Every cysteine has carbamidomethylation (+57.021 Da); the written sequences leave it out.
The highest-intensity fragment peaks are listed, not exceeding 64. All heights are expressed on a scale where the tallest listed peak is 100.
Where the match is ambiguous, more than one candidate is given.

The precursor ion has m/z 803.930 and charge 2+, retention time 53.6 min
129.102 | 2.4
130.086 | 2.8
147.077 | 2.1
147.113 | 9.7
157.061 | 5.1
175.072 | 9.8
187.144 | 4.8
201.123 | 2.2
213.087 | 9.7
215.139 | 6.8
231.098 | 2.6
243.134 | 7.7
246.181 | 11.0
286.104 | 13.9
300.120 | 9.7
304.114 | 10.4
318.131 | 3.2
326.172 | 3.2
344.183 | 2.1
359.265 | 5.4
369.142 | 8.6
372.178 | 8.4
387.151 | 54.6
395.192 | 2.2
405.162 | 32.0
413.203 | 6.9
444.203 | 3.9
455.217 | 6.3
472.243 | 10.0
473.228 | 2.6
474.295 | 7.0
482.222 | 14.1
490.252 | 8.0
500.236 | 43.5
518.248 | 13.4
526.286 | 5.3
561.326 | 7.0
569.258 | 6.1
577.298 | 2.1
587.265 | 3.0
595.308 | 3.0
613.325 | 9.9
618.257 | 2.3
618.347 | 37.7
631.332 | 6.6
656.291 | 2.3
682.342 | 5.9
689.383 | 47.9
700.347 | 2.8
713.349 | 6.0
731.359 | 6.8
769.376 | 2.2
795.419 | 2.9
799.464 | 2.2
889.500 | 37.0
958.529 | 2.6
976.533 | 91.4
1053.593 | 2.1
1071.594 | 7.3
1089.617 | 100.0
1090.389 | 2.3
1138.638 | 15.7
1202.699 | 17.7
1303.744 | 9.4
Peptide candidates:
1. SSETILSSLAGSDIVK (confidence 0.99)
Calculated monoisotopic mass: 1605.8461 Da
Protein: Cerebellar degeneration-related protein 2 (CDR2, Q01850)
Peaks accounted for: y(11) at 1089.617, y(10) at 976.533, b(4)-18 at 387.151, y(7) at 689.383, b(5)-18 at 500.236, y(6) at 618.347, y(9) at 889.500, b(4) at 405.162, y(12) at 1202.699, b(3)-18 at 286.104, b(5) at 518.248, y(2) at 246.181, b(3) at 304.114, b(6)-18 at 613.325, b(2) at 175.072, y(1) at 147.113, int ET-18 at 213.087, int SET-18 at 300.120, y(13) at 1303.744, a(5) at 490.252, y(5) at 561.326, y(4) at 474.295, int TI at 215.139, b(6) at 631.332, y(3) at 359.265, b(2)-18 at 157.061, int TI-28 at 187.144, int ETI-18 at 326.172, int SET at 318.131, parent-17(2+) at 795.419, b(7)-18 at 700.347, y(1)-17 at 130.086, int ET at 231.098, y(10)-18 at 958.529, y(1)-18 at 129.102, int LS at 201.123, int ETI at 344.183, a(2) at 147.077

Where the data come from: The sample was taken from Homo sapiens. The peptide ions were fragmented by HCD.